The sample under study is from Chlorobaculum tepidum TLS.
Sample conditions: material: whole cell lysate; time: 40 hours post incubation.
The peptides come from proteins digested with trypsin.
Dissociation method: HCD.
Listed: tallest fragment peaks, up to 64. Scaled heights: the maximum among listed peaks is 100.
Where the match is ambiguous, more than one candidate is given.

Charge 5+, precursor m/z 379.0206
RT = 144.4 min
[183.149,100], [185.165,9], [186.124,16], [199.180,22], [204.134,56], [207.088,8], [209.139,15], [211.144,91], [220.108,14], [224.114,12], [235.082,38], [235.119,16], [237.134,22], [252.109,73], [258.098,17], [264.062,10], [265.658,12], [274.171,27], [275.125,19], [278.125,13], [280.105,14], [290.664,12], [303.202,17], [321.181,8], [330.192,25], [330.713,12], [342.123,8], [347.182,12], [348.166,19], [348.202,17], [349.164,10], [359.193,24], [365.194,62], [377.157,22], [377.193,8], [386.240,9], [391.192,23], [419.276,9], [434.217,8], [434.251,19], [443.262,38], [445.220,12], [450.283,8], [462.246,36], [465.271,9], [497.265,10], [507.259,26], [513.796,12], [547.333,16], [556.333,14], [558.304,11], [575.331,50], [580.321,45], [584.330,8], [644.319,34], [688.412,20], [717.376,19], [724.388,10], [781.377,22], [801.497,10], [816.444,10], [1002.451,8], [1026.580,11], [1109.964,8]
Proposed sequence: ILNHPLIPLVHHGM(ox)VGK (99%)
Modifications: oxidation on M14; Chemical formula: C87H143N25O20S; Error: +0.2 ppm; Bond coverage: 9 of 16; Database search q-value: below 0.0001; Precursor neutral mass: 1890.067 Da
Assigned peaks:
[183.149,100] <none>, [185.165,9] <none>, [186.124,16] <y_2-18>, [199.180,22] <a_2>, [204.134,56] <y_2>, [207.088,8] <none>, [209.139,15] <none>, [211.144,91] <none>, [220.108,14] <none>, [224.114,12] <none>, [235.082,38] <none>, [235.119,16] <none>, [237.134,22] <none>, [252.109,73] <none>, [258.098,17] <none>, [264.062,10] <none>, [265.658,12] <none>, [274.171,27] <none>, [275.125,19] <none>, [278.125,13] <none>, [280.105,14] <none>, [290.664,12] <none>, [303.202,17] <y_3>, [321.181,8] <none>, [330.192,25] <none>, [330.713,12] <none>, [342.123,8] <int HGM(ox)>, [347.182,12] <none>, [348.166,19] <none>, [348.202,17] <int HPL>, [349.164,10] <int NHP>, [359.193,24] <y_7-64^2+>, [365.194,62] <int LNH>, [377.157,22] <none>, [377.193,8] <none>, [386.240,9] <y_4-64>, [391.192,23] <y_7^2+>, [419.276,9] <none>, [434.217,8] <none>, [434.251,19] <none>, [443.262,38] <y_5-64>, [445.220,12] <none>, [450.283,8] <none>, [462.246,36] <int LNHP>, [465.271,9] <y_9-64^2+>, [497.265,10] <y_9^2+>, [507.259,26] <y_5>, [513.796,12] <none>, [547.333,16] <a_5>, [556.333,14] <none>, [558.304,11] <b_5-17>, [575.331,50] <b_5>, [580.321,45] <y_6-64>, [584.330,8] <int PLVHH>, [644.319,34] <y_6>, [688.412,20] <b_6>, [717.376,19] <y_7-64>, [724.388,10] <none>, [781.377,22] <y_7>, [801.497,10] <b_7>, [816.444,10] <y_8-64>, [1002.451,8] <none>, [1026.580,11] <y_10-64>, [1109.964,8] <none>